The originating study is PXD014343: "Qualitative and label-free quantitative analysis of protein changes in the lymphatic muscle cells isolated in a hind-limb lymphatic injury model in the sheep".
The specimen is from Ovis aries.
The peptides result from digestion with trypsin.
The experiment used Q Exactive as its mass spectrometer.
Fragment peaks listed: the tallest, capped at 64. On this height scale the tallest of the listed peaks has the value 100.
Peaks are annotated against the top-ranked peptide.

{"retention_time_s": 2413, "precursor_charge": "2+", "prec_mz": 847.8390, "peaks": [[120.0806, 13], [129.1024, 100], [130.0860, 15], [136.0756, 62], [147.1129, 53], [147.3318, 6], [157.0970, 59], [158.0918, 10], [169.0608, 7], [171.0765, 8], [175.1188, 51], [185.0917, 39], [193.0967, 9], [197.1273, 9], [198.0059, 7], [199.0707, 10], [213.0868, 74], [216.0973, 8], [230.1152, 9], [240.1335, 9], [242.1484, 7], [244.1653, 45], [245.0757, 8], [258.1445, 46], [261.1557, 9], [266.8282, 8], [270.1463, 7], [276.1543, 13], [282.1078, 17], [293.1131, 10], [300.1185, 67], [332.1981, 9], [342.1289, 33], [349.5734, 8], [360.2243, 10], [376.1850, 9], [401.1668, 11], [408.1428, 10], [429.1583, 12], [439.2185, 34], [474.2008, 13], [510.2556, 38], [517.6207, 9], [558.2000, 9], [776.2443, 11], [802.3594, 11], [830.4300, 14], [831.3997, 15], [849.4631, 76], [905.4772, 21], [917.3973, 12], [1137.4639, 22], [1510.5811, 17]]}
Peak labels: y1 (147.1129) | y2 (276.1543) | y3 (439.2185) | y4 (510.2556) | y6 (802.3594) | y7 (917.3973) | y9 (1137.4639) | y12 (1510.5811) | b2 (185.0917) | b3 (300.1185) | b4 (429.1583) | b5 (558.2000) | y1-18 (129.1024) | y1-17 (130.0860) | y2-18 (258.1445) | b3-18 (282.1078) | a2 (157.0970) | a4 (401.1668) | internal PD (213.0868) | internal DE (245.0757) | internal YE (293.1131) | internal PDE (342.1289) | immonium Y (136.0756)
Peptide call: SPDEEGYDYEAYEK, probability 99%
Modified residues: none
Molecular formula: C74H99N15O31
Bonds covered: 10 of 13
Measured neutral mass: 1693.663 Da